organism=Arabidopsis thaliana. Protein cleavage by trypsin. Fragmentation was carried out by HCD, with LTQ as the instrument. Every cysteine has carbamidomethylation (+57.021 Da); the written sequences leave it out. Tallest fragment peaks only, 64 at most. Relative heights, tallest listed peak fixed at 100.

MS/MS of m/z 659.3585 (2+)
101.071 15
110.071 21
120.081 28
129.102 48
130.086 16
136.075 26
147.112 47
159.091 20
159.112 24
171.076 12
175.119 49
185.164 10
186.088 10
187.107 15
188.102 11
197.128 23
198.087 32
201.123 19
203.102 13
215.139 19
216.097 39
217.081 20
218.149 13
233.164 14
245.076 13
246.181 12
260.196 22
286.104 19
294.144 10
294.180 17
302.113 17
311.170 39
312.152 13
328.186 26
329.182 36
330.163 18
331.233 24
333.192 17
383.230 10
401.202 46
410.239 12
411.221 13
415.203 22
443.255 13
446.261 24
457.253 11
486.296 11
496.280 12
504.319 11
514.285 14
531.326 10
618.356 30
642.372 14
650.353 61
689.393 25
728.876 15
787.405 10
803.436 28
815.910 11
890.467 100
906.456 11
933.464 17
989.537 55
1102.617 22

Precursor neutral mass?
1316.702 Da, which is the difference m/z − 1.00728 multiplied by 2.

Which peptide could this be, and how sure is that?
QSIVSNASTALAR [0.99]

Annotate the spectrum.
- a1, 101.07
- internal-VS-CO, 159.11
- y1, 175.12
- internal-NA, 186.09
- internal-VS, 187.11
- a2, 188.10
- b2-H2O, 198.09
- internal-SI, 201.12
- b2, 216.10
- b3-H2O, 311.17
- b3-NH3, 312.15
- b3, 329.18
- b4-H2O, 410.24
- b4-NH3, 411.22
- y5, 531.33
- y6, 618.36
- precursor-H2O^2+, 650.35
- y7, 689.39
- y8, 803.44
- y9, 890.47
- y10, 989.54
- y11, 1102.62

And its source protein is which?
Putative peroxisomal acyl-coenzyme A oxidase 1.2 (ACX1.2, Q9ZQP2), residues 286 to 298 (other genes whose proteins hold it: 4).

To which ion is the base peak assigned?
At m/z 890.467 the ion is y9, which denotes the last 9 residues (SNASTALAR), charge 1+.